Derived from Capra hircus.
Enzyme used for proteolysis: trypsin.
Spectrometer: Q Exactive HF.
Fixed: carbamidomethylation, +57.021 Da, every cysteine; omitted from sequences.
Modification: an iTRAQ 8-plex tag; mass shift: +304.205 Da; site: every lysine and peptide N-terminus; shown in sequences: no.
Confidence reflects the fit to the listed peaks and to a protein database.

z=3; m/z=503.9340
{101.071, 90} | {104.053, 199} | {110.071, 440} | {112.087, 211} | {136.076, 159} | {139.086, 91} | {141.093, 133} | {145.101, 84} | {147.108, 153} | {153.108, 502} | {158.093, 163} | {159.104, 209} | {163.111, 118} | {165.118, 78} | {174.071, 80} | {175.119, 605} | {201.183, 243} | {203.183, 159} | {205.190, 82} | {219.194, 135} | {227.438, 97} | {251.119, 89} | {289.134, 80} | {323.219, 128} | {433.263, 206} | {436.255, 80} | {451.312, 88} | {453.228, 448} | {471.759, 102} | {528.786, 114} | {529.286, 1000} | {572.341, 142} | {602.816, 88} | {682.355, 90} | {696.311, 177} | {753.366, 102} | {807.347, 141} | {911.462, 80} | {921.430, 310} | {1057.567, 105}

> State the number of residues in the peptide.
Residues: 10.

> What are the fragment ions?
{"y1": 175.119, "y3": 453.228, "y6": 696.311, "y8": 921.430, "b1": 433.263, "b5(2+)": 436.255, "b7": 1057.567, "b7(2+)": 529.286, "b8(2+)": 602.816, "y1-17": 158.093, "y2-17": 289.134, "y7-17": 807.347, "b2-17": 572.341, "Imm-Q": 101.071, "Imm-M": 104.053, "Imm-R-17": 112.087}

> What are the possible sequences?
QRPQGADFMR (very strong, 99%)

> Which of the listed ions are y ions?
y1, y3, y6 and y8.